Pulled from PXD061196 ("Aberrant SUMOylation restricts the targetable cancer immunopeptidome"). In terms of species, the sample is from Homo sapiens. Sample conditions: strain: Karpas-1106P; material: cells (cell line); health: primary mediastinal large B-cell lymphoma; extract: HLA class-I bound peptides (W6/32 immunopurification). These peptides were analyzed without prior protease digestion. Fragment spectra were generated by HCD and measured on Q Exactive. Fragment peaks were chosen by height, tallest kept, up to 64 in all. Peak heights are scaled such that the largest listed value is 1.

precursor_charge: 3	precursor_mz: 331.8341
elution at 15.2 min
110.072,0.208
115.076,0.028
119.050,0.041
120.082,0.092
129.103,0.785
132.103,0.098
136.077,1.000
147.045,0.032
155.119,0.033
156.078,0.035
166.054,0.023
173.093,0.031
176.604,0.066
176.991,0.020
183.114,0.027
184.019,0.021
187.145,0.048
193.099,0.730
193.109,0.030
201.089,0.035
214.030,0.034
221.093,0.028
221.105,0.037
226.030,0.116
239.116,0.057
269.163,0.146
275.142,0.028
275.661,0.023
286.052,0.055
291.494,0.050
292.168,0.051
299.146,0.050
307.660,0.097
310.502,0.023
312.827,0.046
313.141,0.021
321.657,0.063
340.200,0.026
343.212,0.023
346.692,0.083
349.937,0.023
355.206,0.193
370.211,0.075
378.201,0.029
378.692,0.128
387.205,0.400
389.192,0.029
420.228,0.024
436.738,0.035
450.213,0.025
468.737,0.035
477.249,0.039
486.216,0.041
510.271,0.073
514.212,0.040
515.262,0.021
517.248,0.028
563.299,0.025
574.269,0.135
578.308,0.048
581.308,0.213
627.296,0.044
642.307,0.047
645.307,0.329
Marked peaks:
- 132.103: y1 +I
- 269.163: y2 +H
- 370.211: y3 +T
- 517.248: y4 +M[Oxidation]
- 574.269: y5 +G
- 645.307: y6 +A
- 387.205: y7^2 +K
- 468.737: y8^2 +Y
- 312.827: y8^3
- 221.093: b2 +GY
- 420.228: b4 +KA
- 477.249: b5 +G
- 176.604: y3-18^2
- 510.271: y5-64
- 581.308: y6-64
- 627.296: y6-18
- 355.206: y7-64^2
- 378.201: y7-18^2
- 378.692: y7-17^2
- 436.738: y8-64^2
- 193.099: a2
- 310.502: p-64^3
- 221.105: int TH-18
- 239.116: int TH
- 292.168: int YK
- 110.072: immonium H
- 136.077: immonium Y
Peptide call: GYKAGM[Oxidation]THI (high)
Mods: oxidation on M6
Formula: C43H68N12O13S
Explained intensity: 65%
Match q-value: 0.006
Protein's organism: Homo sapiens
Precursor neutral mass: 992.480 Da